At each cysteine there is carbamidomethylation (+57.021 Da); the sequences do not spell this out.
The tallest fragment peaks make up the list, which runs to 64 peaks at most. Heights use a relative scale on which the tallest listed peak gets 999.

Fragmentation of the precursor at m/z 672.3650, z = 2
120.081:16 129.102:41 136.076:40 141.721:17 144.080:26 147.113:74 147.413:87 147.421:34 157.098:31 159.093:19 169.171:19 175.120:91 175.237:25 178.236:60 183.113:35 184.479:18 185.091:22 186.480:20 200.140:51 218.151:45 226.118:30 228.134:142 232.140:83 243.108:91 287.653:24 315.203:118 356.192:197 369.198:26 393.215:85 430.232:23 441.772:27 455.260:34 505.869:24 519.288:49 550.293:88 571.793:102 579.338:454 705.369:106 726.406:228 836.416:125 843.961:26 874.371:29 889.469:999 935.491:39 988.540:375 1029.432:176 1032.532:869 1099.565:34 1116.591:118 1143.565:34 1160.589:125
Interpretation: LNQVYFPLHGR 99%
Modified residues: none
Molecular formula: C63H94N18O15
Precursor mass error: +0.6 ppm
Cleavages seen: 8 of 10
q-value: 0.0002
Protein's organism: Trichoplusia ni
Fragment annotation:
175.120: y1
232.140: y2
369.198: y3
579.338: y5
726.406: y6
889.469: y7
988.540: y8
1116.591: y9
228.134: b2
356.192: b3
455.260: b4
1099.565: y9-17
550.293: y9-17^2
200.140: a2
243.108: internal NQ
120.081: immonium F
136.076: immonium Y

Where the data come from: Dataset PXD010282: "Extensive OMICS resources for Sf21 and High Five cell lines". Species listed for the study: Spodoptera frugiperda and Trichoplusia ni. Conditions of this sample: strain: High Five; material: cells; extract: tryptic peptides, high pH reversed-phase prefractionated; method: MaxQuant Andromeda peak list, HCD FTMS. Digestion was done with trypsin. The peak lists were processed by MaxQuant, which moves fragments of known charge to their 1+ m/z.